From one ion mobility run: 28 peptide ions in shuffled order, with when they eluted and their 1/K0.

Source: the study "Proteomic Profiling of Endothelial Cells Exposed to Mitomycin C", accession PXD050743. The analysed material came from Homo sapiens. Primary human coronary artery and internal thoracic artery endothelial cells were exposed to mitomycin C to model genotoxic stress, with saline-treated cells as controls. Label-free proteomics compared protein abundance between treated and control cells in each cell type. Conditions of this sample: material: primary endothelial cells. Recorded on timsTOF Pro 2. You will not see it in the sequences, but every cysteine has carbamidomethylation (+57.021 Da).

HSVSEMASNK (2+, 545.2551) RT 6.7 min; 1/K0 = 0.853
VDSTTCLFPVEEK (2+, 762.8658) RT 34.3 min; 1/K0 = 1.029
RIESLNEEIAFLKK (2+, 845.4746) RT 44.4 min; 1/K0 = 1.121
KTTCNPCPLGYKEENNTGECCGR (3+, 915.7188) RT 11.5 min; 1/K0 = 0.998
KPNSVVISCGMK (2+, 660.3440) RT 13.7 min; 1/K0 = 0.981
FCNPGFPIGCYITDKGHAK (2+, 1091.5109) RT 37.5 min; 1/K0 = 1.222
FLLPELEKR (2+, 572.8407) RT 36.3 min; 1/K0 = 0.946
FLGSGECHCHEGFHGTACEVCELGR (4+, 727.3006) RT 22.3 min; 1/K0 = 0.947
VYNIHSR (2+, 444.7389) RT 7.5 min; 1/K0 = 0.821
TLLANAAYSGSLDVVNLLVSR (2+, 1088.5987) RT 61.8 min; 1/K0 = 1.309
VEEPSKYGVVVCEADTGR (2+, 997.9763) RT 20.9 min; 1/K0 = 1.171
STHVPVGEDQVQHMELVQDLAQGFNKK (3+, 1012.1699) RT 45.2 min; 1/K0 = 1.221
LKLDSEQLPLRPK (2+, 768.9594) RT 26.9 min; 1/K0 = 1.053
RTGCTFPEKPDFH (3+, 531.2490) RT 16.9 min; 1/K0 = 0.852
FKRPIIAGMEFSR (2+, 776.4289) RT 28.6 min; 1/K0 = 1.068
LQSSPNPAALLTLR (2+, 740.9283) RT 49.0 min; 1/K0 = 1.039
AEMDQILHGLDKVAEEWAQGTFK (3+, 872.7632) RT 61.8 min; 1/K0 = 1.087
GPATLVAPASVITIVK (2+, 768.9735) RT 53.2 min; 1/K0 = 1.076
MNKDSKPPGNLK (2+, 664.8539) RT 6.8 min; 1/K0 = 0.976
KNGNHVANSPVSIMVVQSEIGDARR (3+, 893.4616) RT 32.7 min; 1/K0 = 1.112
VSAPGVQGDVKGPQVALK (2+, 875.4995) RT 24.5 min; 1/K0 = 1.125
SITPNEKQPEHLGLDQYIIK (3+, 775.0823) RT 34.3 min; 1/K0 = 0.973
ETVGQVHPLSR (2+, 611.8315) RT 12.8 min; 1/K0 = 0.957
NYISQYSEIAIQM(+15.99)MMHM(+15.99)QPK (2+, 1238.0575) RT 52.5 min; 1/K0 = 1.474
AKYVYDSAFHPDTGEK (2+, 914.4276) RT 17.5 min; 1/K0 = 1.133
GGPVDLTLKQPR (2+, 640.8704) RT 22.0 min; 1/K0 = 0.965
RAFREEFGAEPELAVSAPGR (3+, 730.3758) RT 30.0 min; 1/K0 = 0.909
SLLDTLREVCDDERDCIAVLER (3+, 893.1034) RT 57.5 min; 1/K0 = 1.018